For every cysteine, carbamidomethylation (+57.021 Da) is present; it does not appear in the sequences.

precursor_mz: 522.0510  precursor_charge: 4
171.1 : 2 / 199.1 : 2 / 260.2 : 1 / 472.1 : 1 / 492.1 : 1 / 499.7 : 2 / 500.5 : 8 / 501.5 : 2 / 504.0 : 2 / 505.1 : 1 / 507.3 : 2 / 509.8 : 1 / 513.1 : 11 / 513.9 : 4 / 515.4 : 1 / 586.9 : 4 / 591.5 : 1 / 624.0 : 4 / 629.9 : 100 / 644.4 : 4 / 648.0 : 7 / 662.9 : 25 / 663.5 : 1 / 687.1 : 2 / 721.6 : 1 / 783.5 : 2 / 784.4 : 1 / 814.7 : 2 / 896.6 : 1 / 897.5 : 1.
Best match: VVEGNRERIQIFEGVVIK
Estimated confidence: near certain
Modified residues: none | Elemental formula: C93H157N27O27 | Theoretical neutral mass: 2084.1742 Da | Matched intensity: 73% | Bond coverage: 5 of 17 | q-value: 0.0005 | Protein match: Large ribosomal subunit protein bL19 (rplS, O31742) | Position in protein: 32-49 | Observed mass: 2084.175 Da
Ions assigned: a2 (171.1) | b2 (199.1) | y15+++ (586.9) | y16+++ (629.9) | y6 (644.4) | b11++ (648.0) | y17+++ (662.9)

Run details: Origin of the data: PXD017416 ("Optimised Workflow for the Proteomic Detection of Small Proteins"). The sample under study is from Bacillus subtilis subsp. subtilis str. 168. Recorded for this sample: strain: 168 trp+; material: cells; extract: Lys-C digest; method: LTQ Orbitrap Elite, CID. Fragmentation type: CID. Expect fragment mass errors of up to 0.5 m/z.